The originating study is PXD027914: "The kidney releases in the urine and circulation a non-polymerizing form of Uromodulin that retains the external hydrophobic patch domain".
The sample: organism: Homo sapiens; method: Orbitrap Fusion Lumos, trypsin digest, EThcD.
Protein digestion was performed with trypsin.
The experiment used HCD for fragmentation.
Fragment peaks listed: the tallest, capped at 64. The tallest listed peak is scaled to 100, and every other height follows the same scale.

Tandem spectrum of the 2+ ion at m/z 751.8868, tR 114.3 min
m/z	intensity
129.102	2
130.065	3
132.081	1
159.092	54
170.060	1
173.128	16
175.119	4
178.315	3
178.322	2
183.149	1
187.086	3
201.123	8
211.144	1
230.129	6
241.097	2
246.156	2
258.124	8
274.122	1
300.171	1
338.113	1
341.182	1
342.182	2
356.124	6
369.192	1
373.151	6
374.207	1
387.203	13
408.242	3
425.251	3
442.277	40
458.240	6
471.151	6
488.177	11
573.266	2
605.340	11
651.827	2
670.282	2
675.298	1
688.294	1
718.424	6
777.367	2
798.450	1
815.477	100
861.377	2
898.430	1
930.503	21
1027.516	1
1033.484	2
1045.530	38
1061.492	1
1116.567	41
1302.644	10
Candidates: {"SLWADDPLYPVAR": "99%"}
Precursor error: +1.7 ppm | Intensity explained: 91% | Bonds covered: 10 of 12 | Measured neutral mass: 1501.759 Da | Residues the ladder does not order: S1-L2, P10-V11
Assigned peaks: immonium W (159.09) | a2 (173.13) | y1 (175.12) | internal PL-28 (183.15) | b2 (201.12) | internal PL (211.14) | internal WA-28 (230.13) | y2 (246.16) | internal WA (258.12) | internal LW (300.17) | b3-18 (369.19) | internal WAD (373.15) | internal PLY (374.21) | b3 (387.20) | y7^2 (408.24) | y4-17 (425.25) | y4 (442.28) | b4 (458.24) | internal WADD (488.18) | b5 (573.27) | y5 (605.34) | y11^2 (651.83) | b6-18 (670.28) | b6 (688.29) | y6 (718.42) | y7-17 (798.45) | y7 (815.48) | b8 (898.43) | y8 (930.50) | y9-18 (1027.52) | y9 (1045.53) | b9 (1061.49) | y10 (1116.57) | y11 (1302.64)